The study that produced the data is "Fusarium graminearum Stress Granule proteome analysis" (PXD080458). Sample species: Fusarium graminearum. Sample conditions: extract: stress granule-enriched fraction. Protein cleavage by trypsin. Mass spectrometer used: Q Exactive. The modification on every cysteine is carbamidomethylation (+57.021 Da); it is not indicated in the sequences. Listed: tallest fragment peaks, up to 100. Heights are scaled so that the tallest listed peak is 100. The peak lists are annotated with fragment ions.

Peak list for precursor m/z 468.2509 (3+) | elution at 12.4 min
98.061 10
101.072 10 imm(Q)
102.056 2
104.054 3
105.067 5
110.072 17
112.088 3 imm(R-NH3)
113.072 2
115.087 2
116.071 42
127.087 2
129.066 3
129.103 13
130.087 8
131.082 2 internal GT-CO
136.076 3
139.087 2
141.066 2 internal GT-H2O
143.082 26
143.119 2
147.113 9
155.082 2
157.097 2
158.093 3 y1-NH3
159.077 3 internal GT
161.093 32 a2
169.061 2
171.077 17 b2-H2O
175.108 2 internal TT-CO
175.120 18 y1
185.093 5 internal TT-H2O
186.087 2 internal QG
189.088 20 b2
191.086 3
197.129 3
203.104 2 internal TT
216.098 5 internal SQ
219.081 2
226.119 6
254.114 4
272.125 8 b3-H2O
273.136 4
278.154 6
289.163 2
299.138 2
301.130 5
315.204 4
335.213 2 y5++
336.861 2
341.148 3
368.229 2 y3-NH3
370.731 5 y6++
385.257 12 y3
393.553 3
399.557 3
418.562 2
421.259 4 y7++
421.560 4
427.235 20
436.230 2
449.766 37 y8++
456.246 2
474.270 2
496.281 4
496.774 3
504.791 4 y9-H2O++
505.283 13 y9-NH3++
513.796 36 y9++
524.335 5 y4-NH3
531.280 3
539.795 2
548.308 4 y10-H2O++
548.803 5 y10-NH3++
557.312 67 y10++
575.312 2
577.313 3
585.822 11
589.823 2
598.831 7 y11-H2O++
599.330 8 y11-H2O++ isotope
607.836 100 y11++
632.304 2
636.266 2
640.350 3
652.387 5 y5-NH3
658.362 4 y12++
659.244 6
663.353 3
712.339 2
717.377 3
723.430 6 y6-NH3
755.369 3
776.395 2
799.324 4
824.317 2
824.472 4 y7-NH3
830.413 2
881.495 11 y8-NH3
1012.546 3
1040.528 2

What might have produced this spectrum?
#1 STTSQGTAQRPLR, 99%